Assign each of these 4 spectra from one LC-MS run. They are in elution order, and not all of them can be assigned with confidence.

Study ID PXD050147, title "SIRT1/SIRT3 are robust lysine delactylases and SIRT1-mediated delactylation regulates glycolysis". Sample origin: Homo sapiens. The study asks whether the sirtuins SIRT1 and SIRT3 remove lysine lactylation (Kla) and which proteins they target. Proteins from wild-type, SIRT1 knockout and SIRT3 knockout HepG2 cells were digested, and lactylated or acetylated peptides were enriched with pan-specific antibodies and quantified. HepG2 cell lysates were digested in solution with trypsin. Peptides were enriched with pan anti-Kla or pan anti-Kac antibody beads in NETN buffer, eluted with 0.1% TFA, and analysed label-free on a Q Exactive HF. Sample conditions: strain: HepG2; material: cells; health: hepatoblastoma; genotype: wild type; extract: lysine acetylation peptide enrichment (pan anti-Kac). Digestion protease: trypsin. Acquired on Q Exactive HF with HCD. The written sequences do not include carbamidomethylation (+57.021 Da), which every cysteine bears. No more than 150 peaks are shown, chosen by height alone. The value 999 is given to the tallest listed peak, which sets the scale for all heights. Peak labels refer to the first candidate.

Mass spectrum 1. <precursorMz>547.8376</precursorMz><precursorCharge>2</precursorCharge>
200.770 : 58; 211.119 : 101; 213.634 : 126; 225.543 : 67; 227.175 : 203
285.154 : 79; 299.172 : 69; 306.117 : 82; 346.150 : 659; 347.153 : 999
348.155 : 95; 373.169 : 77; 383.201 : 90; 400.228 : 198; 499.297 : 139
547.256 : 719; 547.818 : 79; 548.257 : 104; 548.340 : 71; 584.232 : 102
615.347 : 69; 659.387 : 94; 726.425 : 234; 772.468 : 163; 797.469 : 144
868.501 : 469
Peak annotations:
mz,ion
227.175,b2
299.172,internal AGK(+42.01)
383.201,y3-17
400.228,y3
499.297,y4
726.425,y6
797.469,y7
868.501,y8
Peptide: LLAAGK(+42.01)VPQR
Reliability: 95%
Could also be: none in contention

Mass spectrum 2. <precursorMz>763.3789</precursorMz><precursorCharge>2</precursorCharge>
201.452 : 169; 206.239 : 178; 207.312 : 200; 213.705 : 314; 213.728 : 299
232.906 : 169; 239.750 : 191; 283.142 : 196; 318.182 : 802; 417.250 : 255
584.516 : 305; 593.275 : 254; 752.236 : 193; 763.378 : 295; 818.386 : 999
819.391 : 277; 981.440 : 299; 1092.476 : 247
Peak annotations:
mz,ion
318.182,b2
417.250,b3
593.275,y5
763.378,precursor^2
818.386,y7
819.391,y7 13C
981.440,y8
1092.476,y9-17
Peptide: FK(+42.01)VQYPQSQACK
Reliability: 85%
Could also be: none in contention

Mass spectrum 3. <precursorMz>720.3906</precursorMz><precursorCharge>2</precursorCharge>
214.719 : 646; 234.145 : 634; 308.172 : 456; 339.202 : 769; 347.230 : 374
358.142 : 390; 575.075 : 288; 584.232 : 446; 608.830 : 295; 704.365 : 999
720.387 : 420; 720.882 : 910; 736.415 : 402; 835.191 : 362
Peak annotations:
mz,ion
234.145,y2
308.172,internal K(+42.01)H
339.202,b3
347.230,y3
358.142,internal PEM
704.365,y6
720.387,precursor^2
736.415,b6
Peptide: APK(+42.01)HFLPEMLSK
Reliability: 25%
Could also be: none in contention

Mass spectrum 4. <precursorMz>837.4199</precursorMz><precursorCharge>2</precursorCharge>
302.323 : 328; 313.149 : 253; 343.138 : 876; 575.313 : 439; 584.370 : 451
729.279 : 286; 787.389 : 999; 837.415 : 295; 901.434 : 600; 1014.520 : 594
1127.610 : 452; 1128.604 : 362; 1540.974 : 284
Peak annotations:
mz,ion
343.138,b3-18
575.313,y6
787.389,y8
837.415,precursor^2
901.434,y9
1014.520,y10
1127.610,y11
1128.604,y11 13C
Peptide: SSWWIINPDGGK(+42.01)SGK
Reliability: 80%
Could also be: SSWWIINPDGGKSGK(+42.01) (10%)